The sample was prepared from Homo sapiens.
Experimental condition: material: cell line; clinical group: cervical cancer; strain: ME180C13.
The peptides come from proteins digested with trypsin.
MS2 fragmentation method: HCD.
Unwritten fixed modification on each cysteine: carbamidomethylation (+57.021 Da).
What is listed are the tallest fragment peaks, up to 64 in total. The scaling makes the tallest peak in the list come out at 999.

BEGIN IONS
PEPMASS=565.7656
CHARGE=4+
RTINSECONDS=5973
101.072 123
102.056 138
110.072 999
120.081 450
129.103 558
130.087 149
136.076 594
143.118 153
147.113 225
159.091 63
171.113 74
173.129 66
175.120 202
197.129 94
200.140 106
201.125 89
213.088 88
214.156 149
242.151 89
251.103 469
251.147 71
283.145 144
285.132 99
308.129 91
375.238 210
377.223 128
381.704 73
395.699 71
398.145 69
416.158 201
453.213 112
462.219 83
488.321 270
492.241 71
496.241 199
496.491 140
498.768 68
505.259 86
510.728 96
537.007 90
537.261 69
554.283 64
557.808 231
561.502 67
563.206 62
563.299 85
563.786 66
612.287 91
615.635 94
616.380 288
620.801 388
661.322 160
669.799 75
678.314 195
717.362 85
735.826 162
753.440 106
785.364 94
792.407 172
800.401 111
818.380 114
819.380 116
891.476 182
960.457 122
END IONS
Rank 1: DYHFKVDN[+0.9840]DENEHQLSLR
Posterior probability: 0.99
Calculated monoisotopic mass: 2259.0192 Da; Precursor mass error: +6.2 ppm; Share of listed intensity explained: 66%; Protein match: Nucleophosmin (NPM1, P06748); Residues the ladder does not order: F4-K5, D9-E10, N11-E12, S16-L17
Fragment annotation: immonium Q at 101.072; immonium E at 102.056; immonium H at 110.072; immonium F at 120.081; immonium Y at 136.076; LS-CO internal at 173.129; y1+ at 175.120; LS internal at 201.125; QL-CO internal at 214.156; QL internal at 242.151; a2+ at 251.103; y3+ at 375.238; y6++ at 377.223; b6++ at 395.699; b3-H2O+ at 398.145; b3+ at 416.158; b7++ at 453.213; y4+ at 488.321; y16++++ at 496.241; y16++++ iso1 at 496.491; y8++ at 498.768; b8++ at 510.728; y17++++ at 537.007; y17++++ iso1 at 537.261; y9-H2O++ at 554.283; precursor-NH3++++ at 561.502; y10-NH3++ at 612.287; y15+++ at 615.635; y5+ at 616.380; y10++ at 620.801; y16+++ at 661.322; y11-NH3++ at 669.799; y11++ at 678.314; y12++ at 735.826; y6+ at 753.440; y13++ at 785.364